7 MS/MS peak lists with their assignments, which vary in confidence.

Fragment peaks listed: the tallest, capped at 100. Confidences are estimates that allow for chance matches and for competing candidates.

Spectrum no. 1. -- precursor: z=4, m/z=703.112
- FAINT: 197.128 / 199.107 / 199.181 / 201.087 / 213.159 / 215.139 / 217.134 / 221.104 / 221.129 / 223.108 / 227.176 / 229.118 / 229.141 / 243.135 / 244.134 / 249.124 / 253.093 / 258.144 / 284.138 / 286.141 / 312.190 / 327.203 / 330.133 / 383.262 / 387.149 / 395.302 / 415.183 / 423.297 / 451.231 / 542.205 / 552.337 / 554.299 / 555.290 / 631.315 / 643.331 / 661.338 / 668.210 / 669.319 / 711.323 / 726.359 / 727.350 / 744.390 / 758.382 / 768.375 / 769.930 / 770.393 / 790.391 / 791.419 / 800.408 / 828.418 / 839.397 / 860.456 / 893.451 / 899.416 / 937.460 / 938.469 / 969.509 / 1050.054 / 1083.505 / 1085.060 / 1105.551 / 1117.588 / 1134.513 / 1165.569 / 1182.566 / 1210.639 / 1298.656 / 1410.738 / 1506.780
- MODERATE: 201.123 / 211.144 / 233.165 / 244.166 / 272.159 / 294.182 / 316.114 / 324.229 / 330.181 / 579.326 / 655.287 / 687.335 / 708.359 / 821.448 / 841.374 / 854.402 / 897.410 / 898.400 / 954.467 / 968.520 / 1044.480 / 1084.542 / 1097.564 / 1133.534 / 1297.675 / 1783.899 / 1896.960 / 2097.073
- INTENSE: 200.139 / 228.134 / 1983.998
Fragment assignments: 200.139 a2 | 228.134 b2 | 1983.998 y16 | 968.520 y7 | 1097.564 y8 | 708.359 y5 | 2097.073 y17 | 821.448 y6 | 316.114 internal-GEE | 1896.960 y15 | 1297.675 y10 | 579.326 y4 | 272.159 internal-ALS | 387.149 internal-GEEA | 451.231 y3 | 286.141 internal-VGE | 800.408 b15++ | 327.203 b3 | 1410.738 y11 | 769.930 y12++ | 415.183 internal-VGEE | 828.418 y21+++ | 1210.639 y9 | 229.141 b2 isotope
Best candidate: (+57.02)-AVVGEEALSNEDKLSLEFLEKFER
How sure: likely, 70%
Other candidates: something else [unlikely, 30%]

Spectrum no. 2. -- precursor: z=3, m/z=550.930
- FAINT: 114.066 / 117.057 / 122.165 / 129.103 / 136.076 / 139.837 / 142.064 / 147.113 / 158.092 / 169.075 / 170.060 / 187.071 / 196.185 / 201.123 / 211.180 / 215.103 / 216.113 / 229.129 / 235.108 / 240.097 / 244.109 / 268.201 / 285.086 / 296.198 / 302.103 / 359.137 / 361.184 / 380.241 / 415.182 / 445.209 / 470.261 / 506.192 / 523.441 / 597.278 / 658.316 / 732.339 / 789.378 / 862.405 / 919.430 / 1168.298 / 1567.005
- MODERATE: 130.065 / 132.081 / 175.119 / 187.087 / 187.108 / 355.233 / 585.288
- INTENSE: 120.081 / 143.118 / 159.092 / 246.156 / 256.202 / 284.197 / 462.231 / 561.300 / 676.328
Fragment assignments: 246.156 y2 | 159.092 immonium W | 256.202 a2 | 143.118 a1 | 676.328 y6 | 284.197 b2 | 462.231 y4 | 120.081 immonium F | 561.300 y5 | 585.288 b5 | 175.119 y1 | 187.108 internal-DV-CO | 355.233 b3 | 244.109 internal-GW | 216.113 internal-GW-CO | 361.184 y3 | 158.092 y1-NH3 | 470.261 b4 | 862.405 y7 | 229.129 y2-NH3 | 789.378 b7 | 359.137 internal-GWD | 215.103 internal-DV | 919.430 y8 | 658.316 y6-H2O | 415.182 internal-LADD | 445.209 y4-NH3 | 187.071 internal-AD | 201.123 internal-VT
Best candidate: (+57.02)-ILADDFGWDVTDAR
How sure: likely, 75%
Other candidates: something else [unlikely, 25%]

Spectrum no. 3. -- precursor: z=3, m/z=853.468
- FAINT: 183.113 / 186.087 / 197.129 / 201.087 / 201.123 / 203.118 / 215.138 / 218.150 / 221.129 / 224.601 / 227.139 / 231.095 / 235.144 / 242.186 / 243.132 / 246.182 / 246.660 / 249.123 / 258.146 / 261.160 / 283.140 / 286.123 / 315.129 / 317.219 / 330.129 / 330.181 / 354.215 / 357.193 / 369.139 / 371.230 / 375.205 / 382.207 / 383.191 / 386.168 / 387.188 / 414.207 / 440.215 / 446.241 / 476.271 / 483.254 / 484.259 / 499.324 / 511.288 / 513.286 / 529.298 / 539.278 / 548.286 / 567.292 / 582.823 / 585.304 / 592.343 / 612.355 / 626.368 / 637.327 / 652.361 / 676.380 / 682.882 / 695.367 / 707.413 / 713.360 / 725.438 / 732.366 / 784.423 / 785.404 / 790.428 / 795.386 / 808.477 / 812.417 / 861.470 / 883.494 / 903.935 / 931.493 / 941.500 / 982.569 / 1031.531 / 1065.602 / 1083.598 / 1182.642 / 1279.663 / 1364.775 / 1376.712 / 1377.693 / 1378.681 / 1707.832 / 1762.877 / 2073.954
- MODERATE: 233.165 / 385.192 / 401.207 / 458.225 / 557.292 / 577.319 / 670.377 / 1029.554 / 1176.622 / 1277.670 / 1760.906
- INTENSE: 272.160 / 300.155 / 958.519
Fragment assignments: 958.519 y9 | 300.155 b2 | 272.160 a2 | 557.292 b5 | 1029.554 y10 | 1277.670 y12 | 1176.622 y11 | 577.319 y5 | 458.225 b4 | 401.207 b3 | 1760.906 y17 | 385.192 internal-PGMV | 670.377 b6 | 283.140 internal-PAN | 790.428 y7 | 440.215 b4-H2O | 258.146 internal-TGV | 484.259 internal-PGMVV | 186.087 internal-AN | 249.123 internal-TF | 861.470 y8 | 382.207 internal-PANV | 529.298 a5 | 221.129 internal-TF-CO | 246.182 y2 | 242.186 internal-LK | 476.271 y4 | 286.123 internal-PGM | 371.230 internal-TGVL | 1083.598 b10 | 682.882 b13-H2O++ | 539.278 b5-H2O | 676.380 y6 | 652.361 b6-H2O | 941.500 y9-NH3 | 330.181 y6-NH3++ | 483.254 internal-PANVT | 1364.775 b13-H2O | 387.188 internal-ETGV | 1182.642 b11 | 183.113 internal-VT-H2O | 201.123 internal-VT | 383.191 b3-H2O | 582.823 b11-H2O++ | 231.095 internal-ET | 585.304 internal-PGMVVT
Best candidate: (+57.02)-IETGVLKPGMVVTFAPANVTTEVK
How sure: likely, 75%
Other candidates: something else [unlikely, 25%]

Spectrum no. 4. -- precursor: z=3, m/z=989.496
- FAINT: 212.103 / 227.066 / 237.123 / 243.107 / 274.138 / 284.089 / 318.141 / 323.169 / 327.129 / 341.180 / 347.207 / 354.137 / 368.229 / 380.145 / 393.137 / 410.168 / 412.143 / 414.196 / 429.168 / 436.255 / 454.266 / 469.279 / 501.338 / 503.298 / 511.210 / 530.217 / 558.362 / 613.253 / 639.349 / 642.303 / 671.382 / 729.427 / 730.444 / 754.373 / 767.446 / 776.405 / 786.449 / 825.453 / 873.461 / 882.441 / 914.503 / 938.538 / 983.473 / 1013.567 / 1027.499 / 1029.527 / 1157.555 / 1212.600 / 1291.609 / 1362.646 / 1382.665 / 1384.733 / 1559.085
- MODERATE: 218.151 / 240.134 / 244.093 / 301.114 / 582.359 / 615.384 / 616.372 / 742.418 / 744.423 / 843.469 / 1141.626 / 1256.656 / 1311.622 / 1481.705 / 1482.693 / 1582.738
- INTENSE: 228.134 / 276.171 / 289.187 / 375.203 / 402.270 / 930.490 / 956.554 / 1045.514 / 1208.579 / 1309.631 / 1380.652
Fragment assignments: 228.134 b2 | 1045.514 y11 | 930.490 y10 | 1208.579 y12 | 1309.631 y13 | 375.203 b3 | 276.171 internal-FK | 402.270 y4 | 289.187 y3 | 956.554 b9 | 1380.652 y14 | 615.384 y7 | 218.151 y2 | 744.423 y8 | 843.469 b8 | 742.418 b7 | 1256.656 b12 | 301.114 internal-GQD | 1141.626 b11 | 1481.705 y15 | 244.093 internal-QD | 1582.738 y16 | 240.134 internal-PAA | 558.362 y6 | 938.538 b9-H2O | 454.266 internal-PAATI | 341.180 internal-PAAT | 368.229 internal-KPAA | 501.338 y5 | 1384.733 b13 | 503.298 b4 | 873.461 y9 | 825.453 b8-H2O | 983.473 precursor-H2O+++ | 414.196 internal-IGQD | 671.382 b6 | 274.138 internal-TTA | 1027.499 y11-H2O | 380.145 internal-TYD | 1013.567 b10 | 1291.609 y13-H2O | 347.207 a3 | 1362.646 y14-H2O
Best candidate: (+57.02)-VAFKPAATIGQDQTTATYDGEEGGVLAAK
How sure: likely, 70%
Other candidates: something else [unlikely, 30%]

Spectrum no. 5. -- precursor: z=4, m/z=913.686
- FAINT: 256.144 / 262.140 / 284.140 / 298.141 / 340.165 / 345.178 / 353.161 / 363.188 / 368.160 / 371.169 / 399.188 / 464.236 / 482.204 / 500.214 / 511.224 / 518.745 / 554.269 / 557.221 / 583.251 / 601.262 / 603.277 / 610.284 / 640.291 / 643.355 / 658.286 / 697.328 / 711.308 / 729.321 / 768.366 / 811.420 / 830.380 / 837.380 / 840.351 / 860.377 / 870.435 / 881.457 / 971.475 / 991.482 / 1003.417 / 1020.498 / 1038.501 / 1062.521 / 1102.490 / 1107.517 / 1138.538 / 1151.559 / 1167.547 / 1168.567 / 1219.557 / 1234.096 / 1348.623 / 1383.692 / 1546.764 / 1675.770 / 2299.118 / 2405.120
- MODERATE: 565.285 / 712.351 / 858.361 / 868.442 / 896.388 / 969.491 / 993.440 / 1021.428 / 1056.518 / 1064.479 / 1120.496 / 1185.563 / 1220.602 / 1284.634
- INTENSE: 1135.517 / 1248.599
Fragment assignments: 1248.599 b10 | 1135.517 b9 | 1064.479 b8 | 868.442 y8 | 1220.602 a10 | 1056.518 y10 | 1185.563 y11 | 1284.634 y12 | 712.351 y6 | 896.388 b6 | 969.491 y9 | 565.285 y5 | 993.440 b7 | 464.236 y4 | 284.140 internal-PW | 340.165 a2 | 811.420 y7 | 256.144 internal-PW-CO | 500.214 internal-PWSE | 363.188 y3 | 1107.517 a9 | 1383.692 y13 | 262.140 y2 | 371.169 internal-PWS | 601.262 internal-PWSET | 1546.764 y14 | 1167.547 y11-H2O | 368.160 b2 | 658.286 internal-PWSETG | 353.161 internal-PWS-H2O | 1038.501 y10-H2O | 345.178 y3-H2O
Best candidate: (+57.02)-FYQERDPAAIPWSETGAEYVVESTGVFTTTDK
How sure: likely, 75%
Other candidates: something else [unlikely, 25%]

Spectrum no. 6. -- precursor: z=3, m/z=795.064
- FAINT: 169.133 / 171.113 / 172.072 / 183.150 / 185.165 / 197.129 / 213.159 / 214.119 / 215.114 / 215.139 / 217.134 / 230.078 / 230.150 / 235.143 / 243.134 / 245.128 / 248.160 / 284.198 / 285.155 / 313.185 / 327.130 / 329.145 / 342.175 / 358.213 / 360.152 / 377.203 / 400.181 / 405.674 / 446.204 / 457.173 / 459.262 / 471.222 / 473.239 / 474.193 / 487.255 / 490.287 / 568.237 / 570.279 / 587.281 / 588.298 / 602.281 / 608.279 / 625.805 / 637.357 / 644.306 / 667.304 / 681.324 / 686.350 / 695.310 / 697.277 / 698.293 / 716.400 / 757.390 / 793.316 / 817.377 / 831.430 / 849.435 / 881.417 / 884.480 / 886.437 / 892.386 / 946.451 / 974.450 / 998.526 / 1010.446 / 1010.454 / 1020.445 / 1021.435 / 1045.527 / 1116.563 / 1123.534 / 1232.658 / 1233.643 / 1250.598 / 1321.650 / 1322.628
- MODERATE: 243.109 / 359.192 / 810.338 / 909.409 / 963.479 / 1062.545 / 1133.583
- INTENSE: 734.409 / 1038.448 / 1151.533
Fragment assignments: 1038.448 b9 | 734.409 y6 | 1151.533 b10 | 1133.583 y10 | 963.479 y8 | 909.409 b8 | 1062.545 y9 | 810.338 b7 | 243.109 b2 | 359.192 y3-H2O | 849.435 y7 | 248.160 y2 | 377.203 y3 | 490.287 y4 | 245.128 internal-PF | 487.255 internal-PFIE | 1250.598 b11 | 215.114 a2 | 171.113 internal-AV | 608.279 b5 | 217.134 internal-PF-CO | 1232.658 y11 | 358.213 internal-PFI | 695.310 b6 | 342.175 b3 | 1321.650 b12 | 185.165 internal-IV-CO | 1116.563 y10-NH3 | 213.159 internal-IV | 400.181 internal-AVND | 1123.534 a10 | 892.386 b8-NH3 | 716.400 y6-H2O | 329.145 internal-VND | 1045.527 y9-NH3 | 637.357 y5 | 243.134 internal-EI | 946.451 y8-NH3 | 172.072 b1 | 625.805 b11++ | 1010.454 a9 | 881.417 a8 | 230.078 internal-ND | 793.316 b7-NH3 | 214.119 internal-VN | 285.155 internal-AVN | 471.222 b4 | 405.674 b7++ | 473.239 y8-H2O++ | 284.198 internal-IVA | 230.150 y2-H2O | 327.130 internal-NDP | 215.139 internal-EI-CO | 446.204 b8-H2O++ | 1020.445 b9-H2O | 831.430 y7-H2O
Best candidate: (+57.02)-NAVEHSDVEIVAVNDPFIETK
How sure: probable, 85%
Other candidates: something else [unlikely, 15%]

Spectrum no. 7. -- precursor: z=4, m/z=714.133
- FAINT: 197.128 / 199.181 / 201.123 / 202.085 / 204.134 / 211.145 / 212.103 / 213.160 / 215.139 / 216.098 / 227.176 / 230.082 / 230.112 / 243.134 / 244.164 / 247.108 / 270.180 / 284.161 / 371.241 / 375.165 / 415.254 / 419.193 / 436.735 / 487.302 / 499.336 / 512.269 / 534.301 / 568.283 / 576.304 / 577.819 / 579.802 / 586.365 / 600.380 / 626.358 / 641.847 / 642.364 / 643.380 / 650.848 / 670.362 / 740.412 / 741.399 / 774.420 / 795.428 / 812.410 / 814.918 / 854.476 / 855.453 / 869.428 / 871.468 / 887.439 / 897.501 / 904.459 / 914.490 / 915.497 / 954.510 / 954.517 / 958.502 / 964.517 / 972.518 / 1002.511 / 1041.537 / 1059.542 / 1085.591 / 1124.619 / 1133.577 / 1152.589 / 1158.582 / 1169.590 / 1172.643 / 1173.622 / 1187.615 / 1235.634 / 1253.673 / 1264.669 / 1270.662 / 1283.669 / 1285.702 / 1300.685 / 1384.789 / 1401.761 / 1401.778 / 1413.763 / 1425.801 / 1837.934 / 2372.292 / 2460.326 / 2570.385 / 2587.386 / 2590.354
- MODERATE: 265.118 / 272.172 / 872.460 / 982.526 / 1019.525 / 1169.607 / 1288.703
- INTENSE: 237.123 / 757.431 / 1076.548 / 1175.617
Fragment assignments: 1076.548 y10 | 1175.617 y11 | 237.123 a2 | 757.431 y7 | 1288.703 y12 | 272.172 y2 | 1019.525 y9 | 872.460 y8 | 982.526 b19-NH3++ | 265.118 b2 | 643.380 y6 | 2460.326 y24 | 371.241 y3 | 375.165 b3-H2O | 247.108 b2-H2O | 1401.778 y13 | 230.112 internal-TQ | 215.139 internal-TL | 499.336 y4 | 1285.702 y25-H2O++ | 436.735 y8++ | 216.098 internal-QS | 2570.385 y25-H2O | 199.181 internal-LI-CO | 586.365 y5 | 227.176 internal-LI | 795.428 y15++ | 212.103 internal-TQ-H2O | 1002.511 y9-NH3 | 1158.582 y11-NH3 | 419.193 internal-VGFD | 740.412 y7-NH3 | 213.160 internal-IV | 197.128 internal-VP | 415.254 internal-ISTL | 201.123 internal-IS | 626.358 y6-NH3 | 270.180 internal-IVG | 579.802 y11-NH3++
Best candidate: YTQSGGVRPFGISTLIVGFDNGSKVPR at M+1
How sure: confident, 99%

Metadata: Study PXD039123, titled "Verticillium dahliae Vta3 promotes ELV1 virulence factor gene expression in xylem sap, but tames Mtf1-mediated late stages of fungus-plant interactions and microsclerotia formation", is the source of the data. Material from Verticillium dahliae JR2 was analysed. The sample was digested using trypsin. The instrument was Q Exactive HF. Multiply charged fragments may be listed at their singly charged m/z, since the data were charge-deconvoluted.